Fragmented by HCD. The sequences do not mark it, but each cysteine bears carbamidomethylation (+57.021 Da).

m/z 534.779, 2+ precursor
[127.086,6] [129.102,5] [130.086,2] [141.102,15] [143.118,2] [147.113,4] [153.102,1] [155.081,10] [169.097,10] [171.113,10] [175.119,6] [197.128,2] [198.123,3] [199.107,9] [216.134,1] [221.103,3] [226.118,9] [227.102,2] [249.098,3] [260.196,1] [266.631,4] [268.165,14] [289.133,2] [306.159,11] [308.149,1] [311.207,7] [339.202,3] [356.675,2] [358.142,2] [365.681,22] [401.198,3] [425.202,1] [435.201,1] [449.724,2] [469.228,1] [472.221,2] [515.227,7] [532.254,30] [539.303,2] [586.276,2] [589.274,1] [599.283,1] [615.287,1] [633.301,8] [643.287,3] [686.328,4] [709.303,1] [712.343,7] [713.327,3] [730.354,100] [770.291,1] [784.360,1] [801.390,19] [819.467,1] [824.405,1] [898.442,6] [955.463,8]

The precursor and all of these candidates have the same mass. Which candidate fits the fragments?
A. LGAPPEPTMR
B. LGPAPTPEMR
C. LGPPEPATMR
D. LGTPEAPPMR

B, that is, LGPAPTPEMR.

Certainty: high
Ion assignments:
  127.086 internal-GP-CO
  141.102 internal-PA-CO
  143.118 a2
  153.102 b2-H2O
  155.081 internal-GP
  169.097 internal-PA
  171.113 b2
  175.119 y1
  199.107 internal-PT
  226.118 internal-GPA
  227.102 internal-PE
  268.165 b3
  289.133 y2-NH3
  306.159 y2
  308.149 y5-H2O^2+
  311.207 a4
  339.202 b4
  356.675 y6-H2O^2+
  358.142 internal-PEM
  365.681 y6^2+
  401.198 y7^2+
  425.202 internal-PTPE
  435.201 y3
  449.724 y8^2+
  469.228 y9-H2O^2+
  515.227 y4-NH3
  532.254 y4
  615.287 y5-H2O
  633.301 y5
  712.343 y6-H2O
  713.327 y6-NH3
  730.354 y6
  784.360 y7-NH3
  801.390 y7
  898.442 y8
  955.463 y9